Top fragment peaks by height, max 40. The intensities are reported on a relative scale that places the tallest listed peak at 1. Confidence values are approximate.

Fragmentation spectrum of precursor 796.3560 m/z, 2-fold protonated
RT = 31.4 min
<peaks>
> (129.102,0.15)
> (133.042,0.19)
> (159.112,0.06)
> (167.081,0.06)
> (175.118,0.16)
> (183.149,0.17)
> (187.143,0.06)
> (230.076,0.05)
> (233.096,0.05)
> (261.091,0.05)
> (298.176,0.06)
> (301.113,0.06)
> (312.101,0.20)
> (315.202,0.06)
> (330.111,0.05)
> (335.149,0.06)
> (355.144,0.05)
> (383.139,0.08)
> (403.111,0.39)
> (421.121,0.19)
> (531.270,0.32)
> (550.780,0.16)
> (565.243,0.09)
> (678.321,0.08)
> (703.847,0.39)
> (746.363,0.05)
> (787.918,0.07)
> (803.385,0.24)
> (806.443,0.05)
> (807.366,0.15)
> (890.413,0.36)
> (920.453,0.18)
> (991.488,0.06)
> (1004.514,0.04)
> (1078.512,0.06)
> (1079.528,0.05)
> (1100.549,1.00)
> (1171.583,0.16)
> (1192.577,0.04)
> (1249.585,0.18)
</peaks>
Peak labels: 133.04 is imm(C(cam)); 175.12 is y1; 233.10 is a2; 261.09 is b2; 298.18 is int. PLS; 335.15 is y2; 403.11 is b3-H2O; 421.12 is b3; 531.27 is y4; 550.78 is y10²⁺; 746.36 is y6; 803.39 is y7; 890.41 is y8; 1100.55 is y10; 1171.58 is y11
Match: EMC[Carbamidomethyl]APLSGSQPVC[Carbamidomethyl]R, 0.99
Modified residues: carbamidomethylation on C3 and carbamidomethylation on C13; Molecular formula: C63H106N20O22S3; Calculated monoisotopic mass: 1590.6953 Da; Cleavages seen: 9 of 13; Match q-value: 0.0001; Order taken from the database: E1-M2, P5-L6, S9-Q10, P11-V12

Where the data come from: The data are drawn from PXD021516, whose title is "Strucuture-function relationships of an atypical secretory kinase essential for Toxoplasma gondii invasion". Material from Toxoplasma gondii GT1 was analysed. RON4 immunoprecipitate run into SDS-PAGE gel, in-gel trypsin digestion, nanoLC (Easy nLC 1000, C18) on Q Exactive Plus Orbitrap. Cleavage enzyme: trypsin. Measurements were performed with Q Exactive Plus as the instrument.